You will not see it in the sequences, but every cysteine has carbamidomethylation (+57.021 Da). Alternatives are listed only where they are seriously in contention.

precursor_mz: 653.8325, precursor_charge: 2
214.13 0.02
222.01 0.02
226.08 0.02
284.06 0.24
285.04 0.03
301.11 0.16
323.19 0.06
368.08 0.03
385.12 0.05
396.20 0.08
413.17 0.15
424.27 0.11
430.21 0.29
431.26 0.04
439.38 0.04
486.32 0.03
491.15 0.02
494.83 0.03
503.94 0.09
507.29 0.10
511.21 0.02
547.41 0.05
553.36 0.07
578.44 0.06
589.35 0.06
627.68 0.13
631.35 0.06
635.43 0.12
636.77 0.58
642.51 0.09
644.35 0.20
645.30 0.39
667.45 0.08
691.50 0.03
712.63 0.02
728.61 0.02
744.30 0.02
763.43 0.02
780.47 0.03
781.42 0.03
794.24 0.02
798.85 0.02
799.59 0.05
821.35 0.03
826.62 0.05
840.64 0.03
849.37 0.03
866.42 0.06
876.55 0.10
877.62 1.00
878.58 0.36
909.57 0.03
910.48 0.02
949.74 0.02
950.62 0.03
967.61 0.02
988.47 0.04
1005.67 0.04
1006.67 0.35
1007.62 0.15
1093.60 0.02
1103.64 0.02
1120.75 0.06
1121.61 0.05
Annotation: y3 323.19 | y4 424.27 | y5 553.36 | y6 667.45 | y7 780.47 | y8 877.62 | y8++ 439.38 | y9 1006.67 | y9++ 503.94 | y10 1120.75 | b2 301.11 | b3 430.21 | y9-H2O 988.47 | y10-NH3 1103.64 | b2-NH3 284.06 | b3-NH3 413.17 | b7-NH3 866.42 | parent-H2O++ 645.30 | b3 iso1 431.26 | y8 iso1 878.58 | y9 iso1 1007.62 | y10 iso1 1121.61
Match: WNEPLNETTAK(+4), 0.99
Error: +0.1 ppm

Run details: This one is from Homo sapiens. Digestion of the proteins employed trypsin. Instrument = LTQ Orbitrap Elite. Fragments were measured at unit resolution, so match them within 0.5 m/z.